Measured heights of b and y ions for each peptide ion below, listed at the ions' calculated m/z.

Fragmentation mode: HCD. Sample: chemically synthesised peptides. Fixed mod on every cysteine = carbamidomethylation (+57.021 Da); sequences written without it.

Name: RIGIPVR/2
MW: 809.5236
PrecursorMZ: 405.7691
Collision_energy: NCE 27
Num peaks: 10
175.1190 100 y1
269.1790 11 b5++
327.2139 2 b3
371.2401 12 y3
440.2980 69 b4
484.3242 1 y4
537.3508 3 b5
541.3456 35 y5
636.4191 63 b6
654.4297 42 y6

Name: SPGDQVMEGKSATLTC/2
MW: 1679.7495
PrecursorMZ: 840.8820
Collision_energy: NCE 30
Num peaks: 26
179.0485 91 y1
185.0921 19 b2
242.1135 11 b3
280.0962 100 y2
357.1405 37 b4
393.1802 15 y3
485.1991 31 b5
494.2279 10 y4
584.2675 43 b6
644.7955 9 b13++
701.3376 10 b14++
715.3079 21 b7
751.8614 20 b15++
797.3660 22 y15++
837.4135 30 y8
844.3505 27 b8
966.4561 24 y9
1029.4669 16 b10
1097.4966 54 y10
1187.5361 11 b12
1196.5649 23 y11
1288.5837 16 b13
1324.6235 8 y12
1401.6678 16 b14
1496.6720 8 y14
1502.7156 7 b15

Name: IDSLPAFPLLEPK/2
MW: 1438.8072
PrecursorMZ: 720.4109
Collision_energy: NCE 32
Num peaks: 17
147.1128 4 y1
229.1183 44 b2
244.1656 15 y2
316.1503 49 b3
373.2082 3 y3
422.2524 3 y7++
429.2344 3 b4
486.2922 5 y4
506.2973 18 y9++
606.3553 1 y11++
696.4291 36 y6
843.4974 17 y7
914.5346 11 y8
1011.5873 100 y9
1124.6714 3 y10
1211.7035 6 y11
1326.7303 3 y12

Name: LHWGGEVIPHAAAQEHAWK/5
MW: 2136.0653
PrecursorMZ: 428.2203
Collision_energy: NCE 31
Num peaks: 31
147.1128 28 y1
224.1151 4 y5+++
251.1503 100 b2
271.1477 13 y4++
276.1399 3 b5++
333.1921 30 y2
383.5247 74 y10+++
399.6983 3 y6++
404.2292 24 y3
415.8756 83 y11+++
435.2169 18 y7++
437.2296 26 b3
446.7374 3 b8++
453.5703 3 y12+++
470.7354 13 y8++
494.2510 12 b4
495.2638 4 b9++
506.2540 37 y9++
541.2881 24 y4
551.2725 43 b5
574.7834 54 y10++
623.3098 41 y11++
670.3307 13 y5
679.8518 4 y12++
680.3151 42 b6
779.3835 13 b7
798.3893 10 y6
869.4265 22 y7
940.4636 22 y8
1011.5007 39 y9
1012.4979 19 y18++

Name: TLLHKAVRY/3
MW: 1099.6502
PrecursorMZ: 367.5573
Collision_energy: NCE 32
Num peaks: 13
182.0812 6 y1
215.1390 6 b2
297.1921 2 b5++
318.6950 2 y5++
338.1823 5 y2
387.2245 63 y6++
437.2507 11 y3
443.7665 12 y7++
500.3085 7 y8++
508.2878 61 y4
636.3828 100 y5
773.4417 18 y6
886.5258 2 y7

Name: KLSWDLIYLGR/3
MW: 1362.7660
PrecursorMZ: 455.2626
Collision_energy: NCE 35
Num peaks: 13
175.1190 11 y1
232.1404 21 y2
242.1863 3 b2
254.6475 4 y4++
329.2183 3 b3
345.2245 32 y3
508.2878 100 y4
515.2977 2 b4
621.3719 19 y5
630.3246 23 b5
734.4559 2 y6
743.4086 21 b6
856.4927 4 b7

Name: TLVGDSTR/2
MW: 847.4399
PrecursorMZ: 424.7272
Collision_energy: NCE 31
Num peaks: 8
175.1190 5 y1
215.1390 38 b2
276.1666 1 y2
363.1987 24 y3
478.2256 6 y4
535.2471 55 y5
634.3155 100 y6
747.3995 3 y7